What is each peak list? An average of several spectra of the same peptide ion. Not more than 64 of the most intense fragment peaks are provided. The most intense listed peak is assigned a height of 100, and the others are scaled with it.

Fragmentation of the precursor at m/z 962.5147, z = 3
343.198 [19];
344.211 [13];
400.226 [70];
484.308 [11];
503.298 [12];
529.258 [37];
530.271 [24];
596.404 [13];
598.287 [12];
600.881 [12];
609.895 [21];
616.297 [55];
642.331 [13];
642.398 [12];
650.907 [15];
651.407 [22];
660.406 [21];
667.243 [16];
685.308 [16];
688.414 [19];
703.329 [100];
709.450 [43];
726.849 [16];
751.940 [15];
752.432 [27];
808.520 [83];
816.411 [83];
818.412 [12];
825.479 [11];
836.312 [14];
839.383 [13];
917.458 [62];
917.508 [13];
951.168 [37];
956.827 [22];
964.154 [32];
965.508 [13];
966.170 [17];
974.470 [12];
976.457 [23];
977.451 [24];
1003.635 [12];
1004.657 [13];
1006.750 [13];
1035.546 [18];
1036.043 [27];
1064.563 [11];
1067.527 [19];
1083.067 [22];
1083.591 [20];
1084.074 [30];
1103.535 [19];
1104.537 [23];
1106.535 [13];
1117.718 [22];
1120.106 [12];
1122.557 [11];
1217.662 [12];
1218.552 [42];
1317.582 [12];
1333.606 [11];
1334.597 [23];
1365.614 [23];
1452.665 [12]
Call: VPILSVVVPVLTTDSFDWTISSEGPAR 90%
PTMs: none
Molecular formula: C132H209N31O41
Calculated monoisotopic mass: 2884.5222 Da
Backbone bonds with an ion: 12 of 26
Order not fixed by the main ion series: V1-V10, L11-D14, P25-R27
Peak labels: y3+ 343.198, y4+ 400.226, y5+ 529.258, y5+ isotope 530.271, y6-H2O+ 598.287, y6+ 616.297, y7-H2O+ 685.308, y7+ 703.329, y13++ 726.849, y8+ 816.411, y9+ 917.458, prec-NH3+++ 956.827, b10+ 1003.635, y10+ 1103.535, y10+ isotope 1104.537, y11+ 1218.552, y12+ 1365.614, y13+ 1452.665

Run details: Taxonomy: Zea mays. MS2 fragmentation method: CID.